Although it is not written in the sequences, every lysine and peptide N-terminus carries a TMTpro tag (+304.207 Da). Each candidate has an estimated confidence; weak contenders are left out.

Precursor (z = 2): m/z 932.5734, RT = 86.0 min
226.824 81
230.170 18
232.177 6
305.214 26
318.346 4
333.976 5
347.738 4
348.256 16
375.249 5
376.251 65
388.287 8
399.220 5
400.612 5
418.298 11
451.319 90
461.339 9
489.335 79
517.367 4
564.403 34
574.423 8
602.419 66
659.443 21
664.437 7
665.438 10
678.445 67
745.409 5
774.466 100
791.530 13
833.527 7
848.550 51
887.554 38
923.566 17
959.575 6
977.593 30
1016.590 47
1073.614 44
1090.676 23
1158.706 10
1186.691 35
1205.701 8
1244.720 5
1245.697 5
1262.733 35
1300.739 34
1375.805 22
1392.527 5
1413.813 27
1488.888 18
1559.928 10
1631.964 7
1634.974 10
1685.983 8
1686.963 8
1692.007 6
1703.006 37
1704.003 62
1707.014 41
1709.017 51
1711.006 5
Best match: ALLGDIEGINIK - firm, 99%
Chemical formula: C72[13C]14H148N16[15N]4O24
Precursor error: -0.2 ppm
Explained intensity: 71%
Backbone bonds with an ion: 11 of 11
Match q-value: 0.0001
Precursor neutral mass: 1863.132 Da
Fragment ions:
y1	451.319
y2	564.403
y3	678.445
y4	791.530
y5	848.550
y6	977.593
y7	1090.676
y8	1205.701
y9	1262.733
y10	1375.805
y11	1488.888
b1	376.251
b2	489.335
b3	602.419
b4	659.443
b5	774.466
b6	887.554
b7	1016.590
b8	1073.614
b9	1186.691
b10	1300.739
b11	1413.813
y6-H2O	959.575
y9-H2O	1244.720
y9-NH3	1245.697
a1	348.256
a2	461.339
a3	574.423
a9	1158.706
parent-H2O++	923.566
internal-LLGD	399.220
whole tag	305.214

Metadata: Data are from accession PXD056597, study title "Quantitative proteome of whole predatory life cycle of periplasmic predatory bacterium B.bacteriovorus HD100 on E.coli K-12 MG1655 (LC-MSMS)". In terms of species, the sample is from Bdellovibrio bacteriovorus HD100. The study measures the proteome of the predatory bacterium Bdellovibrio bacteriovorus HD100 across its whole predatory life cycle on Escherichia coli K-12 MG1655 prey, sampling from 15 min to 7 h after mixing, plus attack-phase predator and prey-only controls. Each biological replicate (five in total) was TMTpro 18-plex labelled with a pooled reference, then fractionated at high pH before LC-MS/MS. Sample details: strain: HD100 and K-12 MG1655; material: cell pellet; genotype: wild type; medium: Ca/HEPES buffer. The digesting enzyme was trypsin. The instrument in this experiment was Orbitrap Fusion Lumos.